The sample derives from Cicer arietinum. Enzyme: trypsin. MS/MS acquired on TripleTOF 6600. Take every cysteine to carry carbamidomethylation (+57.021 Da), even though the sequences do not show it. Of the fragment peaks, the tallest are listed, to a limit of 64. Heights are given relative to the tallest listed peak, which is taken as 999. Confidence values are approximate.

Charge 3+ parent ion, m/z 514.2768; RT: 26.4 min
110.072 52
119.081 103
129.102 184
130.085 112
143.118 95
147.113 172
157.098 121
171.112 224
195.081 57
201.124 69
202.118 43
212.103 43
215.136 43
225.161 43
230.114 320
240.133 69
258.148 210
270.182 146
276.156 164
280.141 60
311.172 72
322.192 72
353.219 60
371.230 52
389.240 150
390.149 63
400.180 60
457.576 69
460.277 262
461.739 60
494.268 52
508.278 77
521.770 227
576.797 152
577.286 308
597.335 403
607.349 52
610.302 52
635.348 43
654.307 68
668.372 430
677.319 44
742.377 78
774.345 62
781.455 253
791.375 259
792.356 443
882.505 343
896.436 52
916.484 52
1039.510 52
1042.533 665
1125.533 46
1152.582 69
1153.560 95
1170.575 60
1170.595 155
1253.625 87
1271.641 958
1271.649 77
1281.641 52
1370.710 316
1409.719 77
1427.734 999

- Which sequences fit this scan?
  LGVTQCTIAHALEK, 0.99

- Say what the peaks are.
  1427.734 y13; 1271.641 y11; 1042.533 y9; 668.372 y6; 597.335 y5; 882.505 y8; 230.114 int. TQ; 1370.710 y12; 577.286 y10-17^2+; 460.277 y4; 781.455 y7; 521.770 y9^2+; 171.112 b2; 258.148 y2-18; 129.102 y1-18; 147.113 y1; 276.156 y2; 1170.595 y10; 576.797 b11^2+; 389.240 y3; 270.182 b3; 157.098 int. GV; 130.085 y1-17; 1153.560 y10-17; 143.118 a2; 1253.625 y11-18; 508.278 prec-18^3+; 1409.719 y13-18; 201.124 int. VT; 457.576 y12^3+; 1152.582 b11; 280.141 int. AHA; 353.219 b4-18; 110.072 H immonium; 371.230 b4; 202.118 int. TQ-28; 212.103 int. TQ-18